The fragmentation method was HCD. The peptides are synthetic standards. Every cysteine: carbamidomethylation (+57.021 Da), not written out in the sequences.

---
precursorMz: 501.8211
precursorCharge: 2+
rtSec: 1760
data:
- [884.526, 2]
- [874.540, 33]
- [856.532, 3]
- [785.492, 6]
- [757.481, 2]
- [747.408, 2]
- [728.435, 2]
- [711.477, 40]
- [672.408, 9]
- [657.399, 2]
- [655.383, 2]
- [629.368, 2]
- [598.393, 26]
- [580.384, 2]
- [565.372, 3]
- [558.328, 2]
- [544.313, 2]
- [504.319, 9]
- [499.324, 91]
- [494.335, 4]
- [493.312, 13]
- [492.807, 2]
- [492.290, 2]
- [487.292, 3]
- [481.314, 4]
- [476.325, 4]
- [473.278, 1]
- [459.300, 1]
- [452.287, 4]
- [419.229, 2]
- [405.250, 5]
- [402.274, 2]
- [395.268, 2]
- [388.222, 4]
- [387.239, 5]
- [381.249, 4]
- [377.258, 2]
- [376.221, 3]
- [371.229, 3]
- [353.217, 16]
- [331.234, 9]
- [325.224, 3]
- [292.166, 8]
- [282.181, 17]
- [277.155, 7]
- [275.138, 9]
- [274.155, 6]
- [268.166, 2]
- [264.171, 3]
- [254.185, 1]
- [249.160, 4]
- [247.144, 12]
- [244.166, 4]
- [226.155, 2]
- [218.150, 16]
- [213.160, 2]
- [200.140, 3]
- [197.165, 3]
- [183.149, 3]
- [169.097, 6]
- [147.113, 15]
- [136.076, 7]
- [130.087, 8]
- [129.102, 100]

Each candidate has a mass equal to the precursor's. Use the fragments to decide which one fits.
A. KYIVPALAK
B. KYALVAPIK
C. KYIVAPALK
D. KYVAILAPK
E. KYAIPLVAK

A, KYIVPALAK.

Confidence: 99%
What each peak is:
- 129.102: y1-H2O
- 130.087: y1-NH3
- 136.076: Imm-Y
- 147.113: y1
- 169.097: PA internal
- 200.140: y2-H2O
- 213.160: IV internal
- 218.150: y2
- 249.160: YI-CO internal
- 264.171: a2
- 268.166: VPA internal
- 274.155: b2-H2O
- 275.138: b2-NH3
- 277.155: YI internal
- 282.181: PAL internal
- 292.166: b2
- 331.234: y3
- 353.217: PALA internal
- 376.221: YIV internal
- 377.258: a3
- 381.249: IVPA internal
- 387.239: b3-H2O
- 388.222: b3-NH3
- 402.274: y4
- 405.250: b3
- 473.278: YIVP internal
- 476.325: a4
- 487.292: b4-NH3
- 493.312: parent-NH3^2
- 499.324: y5
- 504.319: b4
- 598.393: y6
- 655.383: b6-NH3
- 672.408: b6
- 711.477: y7
- 785.492: b7
- 856.532: b8
- 874.540: y8